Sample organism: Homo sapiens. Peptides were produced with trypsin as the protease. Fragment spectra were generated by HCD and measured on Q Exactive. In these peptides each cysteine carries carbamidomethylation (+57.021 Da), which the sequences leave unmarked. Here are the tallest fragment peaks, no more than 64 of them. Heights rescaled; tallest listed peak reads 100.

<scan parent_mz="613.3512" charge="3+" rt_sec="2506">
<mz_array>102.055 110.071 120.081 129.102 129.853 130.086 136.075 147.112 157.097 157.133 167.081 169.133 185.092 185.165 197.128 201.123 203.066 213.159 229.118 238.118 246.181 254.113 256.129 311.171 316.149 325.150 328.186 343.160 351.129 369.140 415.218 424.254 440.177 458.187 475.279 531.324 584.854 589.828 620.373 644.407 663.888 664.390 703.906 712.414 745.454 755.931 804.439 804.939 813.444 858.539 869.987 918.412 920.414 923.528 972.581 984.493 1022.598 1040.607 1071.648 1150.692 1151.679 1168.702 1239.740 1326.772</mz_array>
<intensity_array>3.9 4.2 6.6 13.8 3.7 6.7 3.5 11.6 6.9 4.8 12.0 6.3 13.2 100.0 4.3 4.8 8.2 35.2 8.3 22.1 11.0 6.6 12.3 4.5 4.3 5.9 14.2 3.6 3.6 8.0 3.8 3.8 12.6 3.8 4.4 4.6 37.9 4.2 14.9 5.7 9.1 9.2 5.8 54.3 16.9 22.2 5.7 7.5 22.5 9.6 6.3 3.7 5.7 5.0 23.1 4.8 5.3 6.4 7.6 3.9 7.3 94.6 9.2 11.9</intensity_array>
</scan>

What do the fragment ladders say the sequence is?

Precursor (3+) at m/z 613.3512: neutral mass 1837.032 Da.

y ladder as read from the C-terminus, with water plus a proton (19.018) as the base:
y1 147.112: +128.094 = K
y2 246.181: +99.069 = V
y4 531.324: +285.143 = a gap consistent with E + R, or V + W
y5 644.407: +113.083 = L/I
y6 745.454: +101.047 = T
y7 858.539: +113.085 = L/I
y8 972.581: +114.042 = N
y9 1071.648: +99.067 = V
y10 1168.702: +97.054 = P
y11 1239.740: +71.038 = A
y12 1326.772: +87.032 = S
Subtract the last y ion from the whole peptide (MH+): 511.27 = residues left unassigned

b ions read from the N-terminal end; the starting point is a proton (1.007):
b2 213.159: +212.152 = a gap consistent with L/I + V
b3 328.186: +115.027 = D
b4 415.218: +87.032 = S

Across the two ladders, b 415.218 to the complement of y 1326.772: 97.06 = P

Reading, N- to C-terminus: [212.152]DSPSAPVNLTL[285.143]VK (unresolved stretches are given as masses). I and L are not distinguished.

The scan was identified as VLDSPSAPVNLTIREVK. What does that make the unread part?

VL weighs 212.152, for the gap of 212.152.
RE weighs 285.144, for the gap of 285.143.
The peptide's calculated mass is 1837.031 Da.

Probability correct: 99%
Marked peaks:
102.055	immonium E
129.102	y1-H2O
130.086	y1-NH3
147.112	y1
157.097	int. SP-CO
167.081	int. SP-H2O
169.133	int. PV-CO
185.092	int. SP
185.165	a2
197.128	int. PV
201.123	int. LD-CO
203.066	int. DS
213.159	b2
229.118	int. LD
238.118	int. PSA-H2O
246.181	y2
256.129	int. PSA
311.171	int. PVN
316.149	int. LDS
328.186	b3
343.160	int. SPSA
415.218	b4
424.254	int. PVNL
531.324	y4
584.854	y10++
620.373	y11++
644.407	y5
663.888	y12++
664.390	y12++ 13C
703.906	y13-NH3++
712.414	y13++
745.454	y6
755.931	y14++
804.439	y15-H2O++
804.939	y15-NH3++
813.444	y15++
858.539	y7
869.987	y16++
972.581	y8
1071.648	y9
1150.692	y10-H2O
1151.679	y10-NH3
1168.702	y10
1239.740	y11
1326.772	y12